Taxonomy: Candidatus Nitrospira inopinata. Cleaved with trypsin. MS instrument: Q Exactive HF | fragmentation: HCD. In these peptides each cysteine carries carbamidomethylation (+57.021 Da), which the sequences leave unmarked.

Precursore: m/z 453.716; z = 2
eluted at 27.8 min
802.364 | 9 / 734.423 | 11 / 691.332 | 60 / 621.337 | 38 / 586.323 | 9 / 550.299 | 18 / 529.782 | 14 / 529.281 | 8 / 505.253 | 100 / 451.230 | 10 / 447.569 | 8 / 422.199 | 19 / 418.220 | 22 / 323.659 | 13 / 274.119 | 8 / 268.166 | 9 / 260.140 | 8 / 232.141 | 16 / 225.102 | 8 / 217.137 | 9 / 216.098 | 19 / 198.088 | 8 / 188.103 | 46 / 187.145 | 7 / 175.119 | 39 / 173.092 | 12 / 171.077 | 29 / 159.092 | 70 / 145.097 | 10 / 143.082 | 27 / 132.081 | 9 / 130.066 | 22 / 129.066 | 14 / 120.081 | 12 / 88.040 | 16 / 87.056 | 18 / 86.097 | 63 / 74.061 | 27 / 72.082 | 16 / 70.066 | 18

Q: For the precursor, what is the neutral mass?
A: By the relation M = (m/z − 1.00728) × 2, M is 905.417 Da.

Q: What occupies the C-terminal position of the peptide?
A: Arginine [R].

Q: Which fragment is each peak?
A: imm T (74.061); a1 (87.056); imm W (159.092); y1 (175.119); a2 (188.103); b2-18 (198.088); b2 (216.098); y2 (232.141); internal-WS (274.119); y3 (418.220); y4 (505.253); y5 (691.332)

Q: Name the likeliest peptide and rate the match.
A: NTWSWGR
How sure: 0.99
Other contenders: none close

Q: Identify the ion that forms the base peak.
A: m/z: 505.253 | Ion: y4 | Description: the last 4 residues (SWGR), charge 1+

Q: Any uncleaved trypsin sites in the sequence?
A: Zero missed sites.

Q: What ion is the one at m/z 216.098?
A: The peak at m/z 216.098 is assigned to b2, which represents the first 2 residues (NT), charge 1+.

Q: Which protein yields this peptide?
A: Mannosylglycerate hydrolase MGH1-like glycoside hydrolase domain-containing protein (NITINOP_0664, A0A0S4KMP4), residues 212 to 218.